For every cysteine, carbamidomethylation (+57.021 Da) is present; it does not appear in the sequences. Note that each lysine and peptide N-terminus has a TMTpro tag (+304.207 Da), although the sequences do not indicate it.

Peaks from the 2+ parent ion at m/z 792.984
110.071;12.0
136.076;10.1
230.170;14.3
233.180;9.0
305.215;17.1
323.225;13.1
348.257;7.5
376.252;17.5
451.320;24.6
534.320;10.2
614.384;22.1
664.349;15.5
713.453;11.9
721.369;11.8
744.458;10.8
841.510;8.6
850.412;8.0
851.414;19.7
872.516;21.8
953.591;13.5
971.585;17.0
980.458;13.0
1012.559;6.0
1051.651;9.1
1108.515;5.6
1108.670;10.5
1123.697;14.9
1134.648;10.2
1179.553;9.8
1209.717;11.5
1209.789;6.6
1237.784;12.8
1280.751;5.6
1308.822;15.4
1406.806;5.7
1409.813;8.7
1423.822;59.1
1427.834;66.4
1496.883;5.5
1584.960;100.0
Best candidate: ATGPLQVYK - 0.99
Mods: only the fixed ones; Formula: C61[13C]14H123N13[15N]4O19; Theoretical neutral mass: 1583.9532 Da; Intensity explained: 48%; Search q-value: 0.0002; From protein: Peroxisomal targeting signal 2 receptor (Pex7, Q498S5); Measured neutral mass: 1583.953 Da
Annotated peaks: 451.320 -> y1, 614.384 -> y2, 713.453 -> y3, 841.510 -> y4, 1051.651 -> y6, 1108.670 -> y7, 1209.717 -> y8, 376.252 -> b1, 534.320 -> b3, 744.458 -> b5, 872.516 -> b6, 971.585 -> b7, 1134.648 -> b8, 348.257 -> a1, 1584.960 -> precursor, 136.076 -> imm Y, 305.215 -> cleaved tag

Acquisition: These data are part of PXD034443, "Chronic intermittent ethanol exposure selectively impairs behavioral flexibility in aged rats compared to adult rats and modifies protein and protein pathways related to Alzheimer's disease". The sample was taken from Rattus norvegicus. The sample: material: hippocampus; time: aged (70 weeks old at start); tmt mix: ethanol gavage and water gavage rats; fraction: 14. Proteolysis: trypsin. The mass spectrometer was Q Exactive HF.